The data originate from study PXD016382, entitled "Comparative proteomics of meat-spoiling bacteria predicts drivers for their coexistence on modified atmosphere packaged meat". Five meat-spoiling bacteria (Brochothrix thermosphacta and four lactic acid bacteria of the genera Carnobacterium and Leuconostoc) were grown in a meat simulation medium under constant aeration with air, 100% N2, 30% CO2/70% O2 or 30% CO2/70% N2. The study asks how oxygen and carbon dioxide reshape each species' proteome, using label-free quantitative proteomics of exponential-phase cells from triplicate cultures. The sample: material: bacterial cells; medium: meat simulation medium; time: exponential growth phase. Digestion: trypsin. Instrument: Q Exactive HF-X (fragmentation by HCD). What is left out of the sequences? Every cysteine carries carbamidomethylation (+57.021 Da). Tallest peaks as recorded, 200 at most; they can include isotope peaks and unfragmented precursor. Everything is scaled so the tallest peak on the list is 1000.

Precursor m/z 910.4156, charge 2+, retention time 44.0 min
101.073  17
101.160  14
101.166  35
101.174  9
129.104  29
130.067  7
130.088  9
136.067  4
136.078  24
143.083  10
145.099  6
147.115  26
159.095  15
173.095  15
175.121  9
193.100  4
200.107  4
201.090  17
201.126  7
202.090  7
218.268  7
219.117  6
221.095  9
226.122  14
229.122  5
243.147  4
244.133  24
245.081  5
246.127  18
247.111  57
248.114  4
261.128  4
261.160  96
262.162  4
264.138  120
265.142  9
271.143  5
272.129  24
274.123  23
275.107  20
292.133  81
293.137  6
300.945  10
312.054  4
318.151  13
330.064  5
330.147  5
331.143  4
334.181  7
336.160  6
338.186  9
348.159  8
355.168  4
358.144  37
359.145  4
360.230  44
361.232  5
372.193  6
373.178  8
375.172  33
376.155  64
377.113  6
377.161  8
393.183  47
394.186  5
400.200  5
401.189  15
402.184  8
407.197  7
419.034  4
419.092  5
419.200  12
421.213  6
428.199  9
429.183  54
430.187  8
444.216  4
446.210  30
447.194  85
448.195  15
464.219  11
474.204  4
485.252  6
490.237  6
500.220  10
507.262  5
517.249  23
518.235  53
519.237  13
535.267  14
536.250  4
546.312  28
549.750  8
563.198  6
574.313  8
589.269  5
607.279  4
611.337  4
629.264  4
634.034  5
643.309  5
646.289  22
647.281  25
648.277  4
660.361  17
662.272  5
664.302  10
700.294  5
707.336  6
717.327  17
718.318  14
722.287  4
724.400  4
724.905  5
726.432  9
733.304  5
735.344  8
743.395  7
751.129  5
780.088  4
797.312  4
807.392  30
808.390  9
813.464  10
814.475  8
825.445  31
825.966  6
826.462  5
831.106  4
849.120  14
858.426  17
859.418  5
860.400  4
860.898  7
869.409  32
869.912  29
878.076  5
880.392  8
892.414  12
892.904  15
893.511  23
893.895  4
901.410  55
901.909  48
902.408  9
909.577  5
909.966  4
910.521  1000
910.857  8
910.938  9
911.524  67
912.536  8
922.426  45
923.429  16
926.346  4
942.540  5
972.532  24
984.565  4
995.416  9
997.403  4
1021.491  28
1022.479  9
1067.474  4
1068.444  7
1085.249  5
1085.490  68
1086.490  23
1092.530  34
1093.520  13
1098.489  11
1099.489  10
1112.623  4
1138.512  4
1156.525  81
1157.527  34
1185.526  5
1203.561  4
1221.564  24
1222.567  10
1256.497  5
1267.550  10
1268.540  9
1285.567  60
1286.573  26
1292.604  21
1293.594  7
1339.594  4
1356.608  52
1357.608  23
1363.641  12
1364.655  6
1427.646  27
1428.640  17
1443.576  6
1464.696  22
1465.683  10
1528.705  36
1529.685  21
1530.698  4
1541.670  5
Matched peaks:
147.115	y1 +K
261.160	y2 +N
360.230	y3 +V
546.312	y4 +W
660.361	y5 +N
807.392	y6 +M[Oxidation]
922.426	y7 +D
1085.490	y8 +Y
1156.525	y9 +A
1285.567	y10 +E
1356.608	y11 +A
1427.646	y12 +A
1528.705	y13 +T
292.133	b2 +QY
393.183	b3 +T
464.219	b4 +A
664.302	b6 +AE
735.344	b7 +A
129.104	y1-18
130.088	y1-17
243.147	y2-18
244.133	y2-17
743.395	y6-64
858.426	y7-64
1021.491	y8-64
1067.474	y8-18
1092.530	y9-64
1138.512	y9-18
1221.564	y10-64
1267.550	y10-18
1292.604	y11-64
1363.641	y12-64
1464.696	y13-64
274.123	b2-18
275.107	b2-17
375.172	b3-18
376.155	b3-17
446.210	b4-18
447.194	b4-17
517.249	b5-18
518.235	b5-17
646.289	b6-18
647.281	b6-17
717.327	b7-18
718.318	b7-17
880.392	b8-18
995.416	b9-18
1256.497	b11-18
1443.576	b12-17
1541.670	b13-18
101.073	a1
264.138	a2
901.410	prec-18(2+)
143.083	int(AA)
145.099	int(TA-28)
173.095	int(TA)
201.090	int(AE)
272.129	int(AAE)
318.151	int(YTA-18)
336.160	int(YTA)
373.178	int(TAAE)
407.197	int(YTAA)
563.198	int(DM[Oxidation]NW)
136.078	imm Y
159.095	imm W
262.162	y2 iso1
265.142	a2 iso1
293.137	b2 iso1
361.232	y3 iso1
377.161	b3-17 iso1
394.186	b3 iso1
448.195	b4-17 iso1
519.237	b5-17 iso1
808.390	y6 iso1
901.909	prec-18(2+) iso1
902.408	prec-18(2+) iso2
923.429	y7 iso1
1086.490	y8 iso1
1157.527	y9 iso1
1222.567	y10-64 iso1
1286.573	y10 iso1
1357.608	y11 iso1
1364.655	y12-64 iso1
1428.640	y12 iso1
Interpretation: QYTAAEAYDM[Oxidation]NWVNK 0.99
Share of listed intensity explained: 50% | Observed mass: 1818.817 Da | Order not fixed by the main ion series: Q1-Y2